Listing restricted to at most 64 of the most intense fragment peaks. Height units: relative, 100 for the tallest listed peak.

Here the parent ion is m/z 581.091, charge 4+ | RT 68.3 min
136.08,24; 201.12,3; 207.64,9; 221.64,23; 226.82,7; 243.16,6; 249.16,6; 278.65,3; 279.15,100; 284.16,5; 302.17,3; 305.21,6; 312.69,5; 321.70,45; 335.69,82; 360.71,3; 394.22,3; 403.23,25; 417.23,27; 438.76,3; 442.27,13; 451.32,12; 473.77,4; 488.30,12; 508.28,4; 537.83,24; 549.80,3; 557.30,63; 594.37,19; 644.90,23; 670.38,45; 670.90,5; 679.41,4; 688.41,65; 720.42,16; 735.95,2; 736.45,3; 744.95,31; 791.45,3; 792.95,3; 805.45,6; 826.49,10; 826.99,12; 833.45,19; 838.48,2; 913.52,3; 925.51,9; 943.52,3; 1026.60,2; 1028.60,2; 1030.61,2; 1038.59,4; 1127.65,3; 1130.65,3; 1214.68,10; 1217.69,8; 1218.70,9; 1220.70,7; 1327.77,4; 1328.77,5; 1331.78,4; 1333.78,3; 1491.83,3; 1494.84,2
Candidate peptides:
* (tmtpro)-HDLYLSTLVVRPGDK(tmtpro)	0.99
Modified residues: a TMTpro tag on the N-terminus and a TMTpro tag on K15
Formula: C93[13C]14H175N23[15N]4O29
Cleavages seen: 12 of 14
Explained peaks:
- imm. Y, 136.08
- int. LS, 201.12
- b1++, 221.64
- b2++, 279.15
- int. LST-H2O, 284.16
- int. LST, 302.17
- cleaved tag, 305.21
- b3++, 335.69
- y4++, 360.71
- b4++, 417.23
- y5++, 438.76
- b1, 442.27
- y1, 451.32
- b5++, 473.77
- y6++, 488.30
- b6-H2O++, 508.28
- y7++, 537.83
- b2, 557.30
- y8++, 594.37
- y9++, 644.90
- b3, 670.38
- y10-H2O++, 679.41
- y10++, 688.41
- y4, 720.42
- y11-H2O++, 735.95
- y11-H2O++ isotope, 736.45
- y11++, 744.95
- b11-NH3++, 792.95
- a4, 805.45
- y12++, 826.49
- y12++ isotope, 826.99
- b4, 833.45

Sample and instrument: The protein sample was treated with trypsin for digestion. MS used: Orbitrap Fusion Lumos.